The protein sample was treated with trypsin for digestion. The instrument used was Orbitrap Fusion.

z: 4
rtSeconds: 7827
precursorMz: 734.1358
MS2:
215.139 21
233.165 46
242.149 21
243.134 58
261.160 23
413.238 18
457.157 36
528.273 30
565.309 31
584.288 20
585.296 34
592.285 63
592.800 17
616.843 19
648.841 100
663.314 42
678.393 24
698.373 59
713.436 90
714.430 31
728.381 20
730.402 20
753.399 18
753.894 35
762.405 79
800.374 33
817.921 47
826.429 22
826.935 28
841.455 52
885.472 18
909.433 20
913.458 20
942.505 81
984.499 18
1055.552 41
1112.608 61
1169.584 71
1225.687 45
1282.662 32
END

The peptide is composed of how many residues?
The peptide has 27 residues.

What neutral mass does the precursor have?
(m/z − 1.00728) × 4 = 2932.514 Da.

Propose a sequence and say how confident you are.
FLNKPIPDEDLQQVIQAALHAPSGM[Oxidation]GK (confidence 99%)

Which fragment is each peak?
y7	663.31
y8 +H	800.37
y9 +L	913.46
y10 +A	984.50
y11^2 +A	528.27
y13^2 +IQ	648.84
y14^2 +V	698.37
y15^2 +Q	762.41
y16^2 +Q	826.43
b2 +FL	261.16
b6	713.44
b10	1169.58
b10^2	585.30
b11 +L	1282.66
y13-CH4SO^2	616.84
y15-CH4SO^2	730.40
y15-H2O^2	753.40
y15-NH3^2	753.89
y16-NH3^2	817.92
a2	233.17
int LQ	242.15
int PDED	457.16
y16^2 iso1	826.94

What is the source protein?
Nitroreductase (ABID13_001505, A0A3E2VHS0, Enterocloster citroniae), residues 17 to 43.